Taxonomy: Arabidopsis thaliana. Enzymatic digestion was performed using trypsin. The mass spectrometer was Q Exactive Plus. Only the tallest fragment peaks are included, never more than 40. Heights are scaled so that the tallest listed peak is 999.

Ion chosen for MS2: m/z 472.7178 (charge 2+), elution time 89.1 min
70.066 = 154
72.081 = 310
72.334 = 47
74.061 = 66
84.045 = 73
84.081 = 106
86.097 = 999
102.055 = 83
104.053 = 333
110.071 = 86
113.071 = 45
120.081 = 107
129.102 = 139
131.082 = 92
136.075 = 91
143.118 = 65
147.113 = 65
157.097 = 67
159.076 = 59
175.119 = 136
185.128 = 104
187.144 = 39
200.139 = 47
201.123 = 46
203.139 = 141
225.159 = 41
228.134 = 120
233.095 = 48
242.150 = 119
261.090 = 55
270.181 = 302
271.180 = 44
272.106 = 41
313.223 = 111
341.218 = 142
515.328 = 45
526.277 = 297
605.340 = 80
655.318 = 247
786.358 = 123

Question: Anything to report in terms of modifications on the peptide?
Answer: No, none.

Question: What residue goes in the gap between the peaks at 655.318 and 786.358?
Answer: Between the peaks lies a gap of 131.040, matching methionine (M), for which the residue mass is 131.040.

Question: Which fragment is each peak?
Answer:
175.119 y1
526.277 y4
655.318 y5
786.358 y6
159.076 b2
272.106 b3-H2O
131.082 a2
74.061 immonium T
84.045 immonium E-H2O
102.055 immonium E
104.053 immonium M
120.081 immonium F

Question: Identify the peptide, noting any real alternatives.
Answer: GTMEGFFR
Est. probability: 0.99

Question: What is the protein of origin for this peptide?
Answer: Glutathione gamma-glutamylcysteinyltransferase 1 (PCS1, Q9S7Z3), residues 35 to 42; number of other genes with the same peptide: 1.

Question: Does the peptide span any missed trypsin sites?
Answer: It has none.